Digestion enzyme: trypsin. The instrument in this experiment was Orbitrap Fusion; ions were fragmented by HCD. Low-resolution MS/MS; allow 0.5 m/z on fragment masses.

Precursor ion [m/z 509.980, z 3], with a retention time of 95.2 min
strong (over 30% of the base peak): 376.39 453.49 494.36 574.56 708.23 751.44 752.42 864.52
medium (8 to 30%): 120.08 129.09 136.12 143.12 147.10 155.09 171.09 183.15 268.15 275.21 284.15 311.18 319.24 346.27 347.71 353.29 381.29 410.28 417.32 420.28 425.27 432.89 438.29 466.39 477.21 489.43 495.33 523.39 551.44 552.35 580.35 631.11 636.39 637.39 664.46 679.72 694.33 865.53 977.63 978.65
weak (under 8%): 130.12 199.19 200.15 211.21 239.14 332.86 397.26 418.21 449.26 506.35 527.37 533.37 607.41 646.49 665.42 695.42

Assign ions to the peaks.
147.10: y1; 275.21: y2; 346.27: y3; 417.32: y4; 580.35: y5; 637.39: y6; 319.24: y6^2+; 694.33: y7; 347.71: y7^2+; 751.44: y8; 376.39: y8^2+; 864.52: y9; 432.89: y9^2+; 977.63: y10; 489.43: y10^2+; 574.56: y12^2+; 631.11: y13^2+; 679.72: y14^2+; 453.49: y14^3+; 708.23: y15^2+; 171.09: b2; 268.15: b3; 381.29: b4; 438.29: b5; 551.44: b6; 664.46: b7; 332.86: b7^2+; 129.09: y1-H2O; 420.28: b5-H2O; 533.37: b6-H2O; 646.49: b7-H2O; 143.12: a2; 353.29: a4; 410.28: a5; 523.39: a6; 136.12: imm. Y; 418.21: y4 isotope; 552.35: b6 isotope; 665.42: b7 isotope; 695.42: y7 isotope; 752.42: y8 isotope; 865.53: y9 isotope; 978.65: y10 isotope

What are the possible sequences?
#1 LGPLGLLLGGGYAAKK | very strong, 99%